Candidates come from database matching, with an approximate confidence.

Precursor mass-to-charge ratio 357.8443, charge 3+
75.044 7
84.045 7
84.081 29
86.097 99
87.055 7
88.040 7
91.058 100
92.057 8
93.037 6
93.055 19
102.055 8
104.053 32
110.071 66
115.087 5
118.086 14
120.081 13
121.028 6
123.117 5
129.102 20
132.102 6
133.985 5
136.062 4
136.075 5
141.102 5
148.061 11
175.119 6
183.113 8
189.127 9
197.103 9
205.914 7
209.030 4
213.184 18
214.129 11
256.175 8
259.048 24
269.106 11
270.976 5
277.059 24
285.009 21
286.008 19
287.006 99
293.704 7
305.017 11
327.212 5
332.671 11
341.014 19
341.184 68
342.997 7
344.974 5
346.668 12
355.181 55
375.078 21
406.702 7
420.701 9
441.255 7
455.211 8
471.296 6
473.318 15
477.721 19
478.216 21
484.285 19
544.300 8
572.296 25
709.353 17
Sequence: GRLNMHMNV
P(correct): 99%
Molecular formula: C43H74N16O12S2
Precursor mass error: -0.3 ppm
Matched intensity: 34%
Organism: Homo sapiens
Fragment annotation: 86.097 -> Imm-L/I | 87.055 -> Imm-N | 104.053 -> Imm-M | 110.071 -> Imm-H | 118.086 -> y1 | 197.103 -> b2-NH3 | 214.129 -> b2 | 327.212 -> b3 | 346.668 -> b6-NH3 2+ | 355.181 -> b6 2+ | 420.701 -> b7 2+ | 441.255 -> b4 | 477.721 -> b8 2+ | 544.300 -> a5 | 572.296 -> b5 | 709.353 -> b6

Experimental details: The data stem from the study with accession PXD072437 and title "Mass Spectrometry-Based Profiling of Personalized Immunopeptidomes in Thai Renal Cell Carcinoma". Taxon: Homo sapiens. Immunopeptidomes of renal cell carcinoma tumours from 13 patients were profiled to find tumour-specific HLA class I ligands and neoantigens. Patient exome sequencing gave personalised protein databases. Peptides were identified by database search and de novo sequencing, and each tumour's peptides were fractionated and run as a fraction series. Sample conditions: material: kidney tumour tissue; clinical group: renal cell carcinoma; extract: HLA class I immunopeptides (W6/32 immunoprecipitation); fraction: 2. The samples were not digested with a protease. Acquired on Q Exactive HF.